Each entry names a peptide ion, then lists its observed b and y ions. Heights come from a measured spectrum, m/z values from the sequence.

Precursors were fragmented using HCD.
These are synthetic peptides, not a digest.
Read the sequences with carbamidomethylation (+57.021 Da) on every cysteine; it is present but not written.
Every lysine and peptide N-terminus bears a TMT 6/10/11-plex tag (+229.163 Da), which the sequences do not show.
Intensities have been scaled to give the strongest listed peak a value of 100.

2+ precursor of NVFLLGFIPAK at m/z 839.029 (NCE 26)
344.213 = 10 "b1+"
376.276 = 12 "y1+"
443.282 = 24 "b2+"
447.313 = 2 "y2+"
544.366 = 100 "y3+"
590.350 = 20 "b3+"
657.450 = 21 "y4+"
703.434 = 33 "b4+"
804.518 = 12 "y5+"
816.518 = 52 "b5+"
861.540 = 55 "y6+"
873.540 = 16 "b6+"
974.624 = 26 "y7+"
1020.608 = 25 "b7+"
1087.708 = 10 "y8+"
1133.692 = 56 "b8+"
1234.776 = 17 "y9+"
1301.782 = 4 "b10+"
1333.844 = 6 "y10+"

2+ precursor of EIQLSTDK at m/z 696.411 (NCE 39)
359.213 = 100 "b1+"
376.276 = 95 "y1+"
472.297 = 45 "b2+"
491.303 = 14 "y2+"
592.350 = 17 "y3+"
600.355 = 67 "b3+"
679.382 = 41 "y4+"
713.440 = 26 "b4+"
792.466 = 23 "y5+"
800.472 = 11 "b5+"
901.519 = 4 "b6+"
920.525 = 13 "y6+"
1016.546 = 17 "b7+"
1033.609 = 13 "y7+"

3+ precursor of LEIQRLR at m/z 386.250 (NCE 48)
175.119 = 96 "y1+"
222.656 = 2 "y3++"
286.685 = 2 "y4++"
288.203 = 32 "y2+"
343.254 = 100 "b1+"
407.748 = 3 "y6++"
444.304 = 35 "y3+"
472.297 = 56 "b2+"
572.363 = 2 "y4+"
585.381 = 3 "b3+"
685.447 = 1 "y5+"
713.440 = 2 "b4+"

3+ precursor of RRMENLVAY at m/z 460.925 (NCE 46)
182.081 = 72 "y1+"
253.118 = 8 "y2+"
271.690 = 9 "b2++"
337.210 = 7 "b3++"
386.271 = 8 "b1+"
401.731 = 37 "b4++"
458.753 = 100 "b5++"
515.295 = 9 "b6++"
564.829 = 1 "b7++"
802.456 = 2 "b4+"
916.498 = 8 "b5+"

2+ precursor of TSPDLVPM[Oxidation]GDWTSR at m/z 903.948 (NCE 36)
175.119 = 21 "y1+"
262.151 = 9 "y2+"
331.218 = 43 "b1+"
363.199 = 3 "y3+"
418.250 = 52 "b2+"
549.278 = 100 "y4+"
630.330 = 94 "b4+"
664.305 = 2 "y5+"
721.326 = 8 "y6+"
743.414 = 60 "b5+"
842.482 = 81 "b6+"
965.415 = 11 "y8+"
1177.567 = 9 "y10+"
1258.619 = 3 "b10+"
1389.647 = 6 "y12+"
1632.778 = 2 "b13+"

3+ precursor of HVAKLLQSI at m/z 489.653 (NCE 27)
132.102 = 18 "y1+"
219.134 = 37 "y2+"
233.652 = 2 "b2++"
269.171 = 4 "b3++"
347.193 = 9 "y3+"
367.229 = 6 "b1+"
447.800 = 28 "b4++"
460.277 = 2 "y4+"
466.298 = 4 "b2+"
504.342 = 49 "b5++"
560.884 = 100 "b6++"
573.361 = 1 "y5+"
624.913 = 90 "b7++"
668.429 = 28 "b8++"

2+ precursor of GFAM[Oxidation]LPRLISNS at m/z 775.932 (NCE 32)
287.192 = 33 "b1+"
434.260 = 67 "b2+"
505.297 = 33 "b3+"
723.410 = 100 "b11++"
765.417 = 67 "b5+"
786.447 = 67 "y7+"

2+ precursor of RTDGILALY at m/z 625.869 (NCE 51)
182.081 = 22 "y1+"
295.165 = 4 "y2+"
330.187 = 100 "b4++"
386.271 = 12 "b1+"
386.729 = 20 "b5++"
443.271 = 10 "b6++"
487.319 = 10 "b2+"
602.346 = 71 "b3+"
659.367 = 53 "b4+"
772.451 = 26 "b5+"
885.536 = 10 "b6+"

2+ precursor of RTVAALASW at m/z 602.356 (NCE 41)
205.097 = 81 "y1+"
292.129 = 50 "y2+"
329.216 = 21 "b4++"
363.166 = 1 "y3+"
364.734 = 78 "b5++"
386.271 = 12 "b1+"
421.276 = 69 "b6++"
456.795 = 31 "b7++"
487.319 = 3 "b2+"
500.311 = 7 "b8++"
586.387 = 6 "b3+"
657.424 = 31 "b4+"
728.462 = 100 "b5+"
841.546 = 50 "b6+"
912.583 = 16 "b7+"
999.615 = 5 "b8+"

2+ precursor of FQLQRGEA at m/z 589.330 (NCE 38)
377.239 = 43 "b1+"
432.220 = 11 "y4+"
451.774 = 54 "b5++"
480.285 = 13 "b6++"
505.297 = 100 "b2+"
544.806 = 56 "b7++"
560.279 = 14 "y5+"
618.381 = 73 "b3+"
673.363 = 21 "y6+"
746.440 = 56 "b4+"
801.421 = 44 "y7+"

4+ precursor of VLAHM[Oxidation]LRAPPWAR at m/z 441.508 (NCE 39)
175.119 = 44 "y1+"
246.156 = 19 "y2+"
265.148 = 3 "y4++"
313.674 = 8 "y5++"
325.713 = 25 "b4++"
329.239 = 69 "b1+"
356.218 = 15 "b7+++"
379.897 = 4 "b8+++"
399.231 = 9 "b5++"
412.248 = 3 "b9+++"
417.557 = 1 "y10+++"
427.243 = 11 "y7++"
432.235 = 24 "y3+"
442.323 = 91 "b2+"
455.773 = 2 "b6++"
483.785 = 28 "y8++"
513.360 = 100 "b3+"
529.288 = 42 "y4+"
530.304 = 12 "b12+++"
533.823 = 10 "b7++"
557.303 = 7 "y9++"
569.342 = 7 "b8++"
625.832 = 2 "y10++"
626.341 = 25 "y5+"
650.419 = 3 "b4+"
661.351 = 2 "y11++"
697.378 = 13 "y6+"

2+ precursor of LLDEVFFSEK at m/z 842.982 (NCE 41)
343.254 = 74 "b1+"
376.276 = 46 "y1+"
456.338 = 26 "b2+"
505.318 = 17 "y2+"
571.365 = 100 "b3+"
592.350 = 32 "y3+"
700.408 = 79 "b4+"
739.419 = 23 "y4+"
799.476 = 36 "b5+"
886.487 = 22 "y5+"
946.545 = 20 "b6+"
985.556 = 8 "y6+"
1093.613 = 6 "b7+"
1114.598 = 8 "y7+"
1180.645 = 2 "b8+"
1229.625 = 5 "y8+"
1309.688 = 1 "b9+"
1342.709 = 3 "y9+"

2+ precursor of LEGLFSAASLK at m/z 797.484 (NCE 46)
343.254 = 72 "b1+"
376.276 = 66 "y1+"
472.297 = 73 "b2+"
489.360 = 19 "y2+"
529.318 = 100 "b3+"
576.392 = 22 "y3+"
642.402 = 70 "b4+"
647.429 = 17 "y4+"
718.466 = 11 "y5+"
789.471 = 32 "b5+"
805.498 = 13 "y6+"
876.503 = 31 "b6+"
947.540 = 19 "b7+"
952.567 = 8 "y7+"
1018.577 = 10 "b8+"
1105.609 = 5 "b9+"
1122.672 = 3 "y9+"
1251.715 = 2 "y10+"